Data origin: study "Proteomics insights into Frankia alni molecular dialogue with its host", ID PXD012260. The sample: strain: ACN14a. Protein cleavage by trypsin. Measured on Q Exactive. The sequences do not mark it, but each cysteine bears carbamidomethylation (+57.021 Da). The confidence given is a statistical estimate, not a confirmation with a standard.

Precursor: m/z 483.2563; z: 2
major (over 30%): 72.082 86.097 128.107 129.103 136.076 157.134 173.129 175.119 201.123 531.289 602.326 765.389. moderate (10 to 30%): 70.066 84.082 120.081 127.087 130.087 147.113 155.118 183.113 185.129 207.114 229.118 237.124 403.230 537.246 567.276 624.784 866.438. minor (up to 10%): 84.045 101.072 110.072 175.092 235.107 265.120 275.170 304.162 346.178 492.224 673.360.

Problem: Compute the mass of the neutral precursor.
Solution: 964.498 Da, which is the difference m/z − 1.00728 multiplied by 2.

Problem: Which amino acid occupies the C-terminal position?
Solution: Residue: arginine (R).

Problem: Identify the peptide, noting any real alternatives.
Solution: VTYAQVER
Confidence: secure, 99%
Other candidates: n/a

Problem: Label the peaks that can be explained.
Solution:
72.082	imm. V
84.045	imm. E-H2O
101.072	imm. Q
136.076	imm. Y
173.129	a2
175.119	y1
183.113	b2-H2O
201.123	b2
207.114	int(YA-CO)
229.118	int(VE)
235.107	int(YA)
237.124	int(TY-CO)
265.120	int(TY)
304.162	y2
346.178	b3-H2O
403.230	y3
531.289	y4
602.326	y5
765.389	y6
866.438	y7

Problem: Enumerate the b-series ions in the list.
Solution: b2.